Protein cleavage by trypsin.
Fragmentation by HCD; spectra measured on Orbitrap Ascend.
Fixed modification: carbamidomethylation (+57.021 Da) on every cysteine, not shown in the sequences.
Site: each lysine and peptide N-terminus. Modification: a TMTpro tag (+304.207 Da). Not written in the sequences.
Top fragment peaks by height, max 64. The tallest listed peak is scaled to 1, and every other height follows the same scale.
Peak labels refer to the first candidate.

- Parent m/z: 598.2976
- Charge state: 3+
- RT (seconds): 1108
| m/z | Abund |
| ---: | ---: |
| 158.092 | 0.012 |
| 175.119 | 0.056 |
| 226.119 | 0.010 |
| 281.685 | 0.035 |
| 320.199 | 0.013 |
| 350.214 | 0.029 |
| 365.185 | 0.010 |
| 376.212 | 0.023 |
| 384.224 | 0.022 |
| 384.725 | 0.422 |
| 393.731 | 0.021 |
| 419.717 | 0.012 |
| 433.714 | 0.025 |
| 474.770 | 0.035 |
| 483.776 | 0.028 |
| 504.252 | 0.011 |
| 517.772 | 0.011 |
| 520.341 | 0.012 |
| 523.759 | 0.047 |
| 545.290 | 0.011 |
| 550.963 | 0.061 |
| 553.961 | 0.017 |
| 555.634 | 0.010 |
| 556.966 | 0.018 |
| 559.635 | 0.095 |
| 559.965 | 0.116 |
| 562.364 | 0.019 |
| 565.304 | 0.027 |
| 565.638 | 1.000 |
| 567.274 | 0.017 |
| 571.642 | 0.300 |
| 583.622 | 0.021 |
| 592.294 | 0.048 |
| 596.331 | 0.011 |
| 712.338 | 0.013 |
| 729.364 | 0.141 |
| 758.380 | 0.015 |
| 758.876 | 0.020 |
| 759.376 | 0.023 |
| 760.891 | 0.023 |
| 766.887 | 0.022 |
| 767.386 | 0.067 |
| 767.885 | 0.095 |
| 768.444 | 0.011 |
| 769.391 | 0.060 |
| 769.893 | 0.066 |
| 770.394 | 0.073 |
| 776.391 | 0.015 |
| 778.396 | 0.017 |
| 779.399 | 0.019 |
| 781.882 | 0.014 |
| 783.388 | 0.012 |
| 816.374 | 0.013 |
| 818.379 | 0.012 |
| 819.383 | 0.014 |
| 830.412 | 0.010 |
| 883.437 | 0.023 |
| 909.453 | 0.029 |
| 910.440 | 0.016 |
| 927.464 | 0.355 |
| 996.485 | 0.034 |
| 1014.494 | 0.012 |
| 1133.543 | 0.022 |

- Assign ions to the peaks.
  175.12 y1+ +R, 504.25 y4+ +QSN, 729.36 y6+ +PQ, 365.19 y6++, 830.41 y7+ +T, 927.46 y8+ +P, 562.36 b2+ +TR, 281.69 b2++, 350.21 b3++ +H, 433.71 b4++ +S(ph), 158.09 y1-NH3+, 712.34 y6-NH3+, 909.45 y8-H2O+, 910.44 y8-NH3+, 996.49 y9-H3PO4+, 1133.54 y10-H3PO4+, 567.27 y10-H3PO4++, 768.44 b4-H3PO4+, 384.73 b4-H3PO4++, 483.78 b6-H3PO4++, 523.76 b6-H2O++, 596.33 b8-H3PO4++, 760.89 b11-H3PO4++, 565.64 precursor-H3PO4+++, 592.29 precursor-H2O+++, 226.12 int(PQ)

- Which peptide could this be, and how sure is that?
  TRHS(ph)PTPQQSNR
Match probability: 0.99

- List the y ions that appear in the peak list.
  y1, y4, y6, y7 and y8.